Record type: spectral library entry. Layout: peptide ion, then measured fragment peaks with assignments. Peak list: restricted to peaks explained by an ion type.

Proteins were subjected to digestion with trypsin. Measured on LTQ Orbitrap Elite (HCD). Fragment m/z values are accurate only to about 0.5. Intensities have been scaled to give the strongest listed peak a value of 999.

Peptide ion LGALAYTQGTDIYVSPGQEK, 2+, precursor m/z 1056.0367
(558.3 999) (y5)
(645.4 898) (y6)
(242.2 458) (b3)
(646.4 324) (y6 13C)
(1293.7 304) (y12)
(559.2 287) (y5 13C)
(744.5 226) (y7)
(907.5 218) (y8)
(398.3 157) (a5)
(1522.7 151) (y14)
(426.2 151) (b5)
(540.3 143) (y5-H2O)
(745.5 135) (y7 13C)
(327.2 134) (a4)
(908.5 134) (y8 13C)
(355.2 131) (b4)
(1236.6 117) (y11)
(1237.7 112) (y11 13C)
(1047.4 110) (precursor-H2O++)
(726.4 100) (y7-H2O)
How sure: confident

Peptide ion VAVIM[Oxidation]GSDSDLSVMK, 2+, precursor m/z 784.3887
(270.2 999) (b3)
(171.1 793) (b2)
(1038.6 625) (y10)
(1185.6 548) (y11)
(650.0 461) (y12++)
(593.4 417) (y11++)
(1039.5 383) (y10 13C)
(1186.6 377) (y11 13C)
(1298.7 359) (y12)
(383.3 246) (b4)
(278.2 218) (y2)
(143.1 212) (a2)
(464.2 201) (y4)
(147.2 200) (y1)
(1299.7 162) (y12 13C)
(577.3 140) (y5)
(981.5 117) (y9)
How sure: fairly confident
Other candidates: VAVIMGSDSDLSVM[Oxidation]K (doubtful)

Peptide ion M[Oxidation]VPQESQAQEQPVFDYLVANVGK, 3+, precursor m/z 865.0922
(1321.8 999) (y12)
(1322.8 783) (y12 13C)
(661.7 670) (y12++)
(1125.6 576) (y10)
(219.1 572) (a2)
(1126.6 405) (y10 13C)
(488.3 363) (y5)
(247.1 271) (b2)
(587.3 262) (y6)
(1174.2 258) (y21++)
(887.4 246) (b8)
(978.5 219) (y9)
(700.5 217) (y7)
(444.3 210) (b8++ or a4)
(417.3 199) (y4)
(816.4 188) (b7)
(1272.6 182) (b11)
(1273.6 174) (b11 13C)
(1015.5 162) (b9)
(344.3 146) (b3)
(601.3 134) (b5)
(1224.7 133) (y11)
(979.5 128) (y9 13C)
(204.1 125) (y2)
(1016.5 123) (b9 13C)
(472.3 114) (b4)
(817.4 106) (b7 13C)
How sure: confident

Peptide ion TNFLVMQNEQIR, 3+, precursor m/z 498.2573
(659.4 999) (y5)
(363.2 766) (b3)
(476.3 515) (b4)
(216.1 472) (b2)
(416.3 453) (y3)
(787.4 425) (y6)
(545.3 412) (y4)
(575.3 377) (b5)
(175.1 376) (y1)
(660.3 330) (y5 13C)
(288.3 251) (y2)
(642.3 216) (y5-NH3)
(918.5 186) (y7)
(558.3 174) (b5-NH3)
(788.4 147) (y6 13C)
(364.2 146) (b3 13C)
(448.3 139) (a4)
(546.3 135) (y4 13C)
(417.2 133) (y3 13C)
(477.2 130) (b4 13C)
(576.3 120) (b5 13C)
(919.5 108) (y7 13C)
How sure: confident

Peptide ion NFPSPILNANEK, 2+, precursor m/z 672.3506
(234.1 999) (a2)
(449.9 927) (y8++)
(1082.7 758) (y10)
(898.5 740) (y8)
(688.4 398) (y6)
(120.1 363) (immonium F)
(1083.6 339) (y10 13C)
(541.9 317) (y10++)
(899.5 286) (y8 13C)
(985.6 244) (y9)
(575.3 170) (y5)
(262.1 142) (b2)
(493.3 124) (y9++)
(130.1 119) (y1-NH3)
(986.5 104) (y9 13C)
(461.2 104) (y4)
(689.4 99) (y6 13C)
(359.1 97) (b3)
(801.5 89) (y7)
(1065.6 87) (y10-NH3)
(390.2 66) (y3)
(881.5 52) (y8-NH3)
(576.2 47) (y5 13C)
(429.2 45) (b4-NH3)
(802.4 39) (y7 13C)
(1064.7 37) (y10-H2O)
(615.5 35) (y11++)
(147.0 35) (y1)
(558.3 34) (y5-NH3)
(401.2 32) (y7++)
(129.1 31) (y1-H2O)
(245.1 27) (b2-NH3)
How sure: confident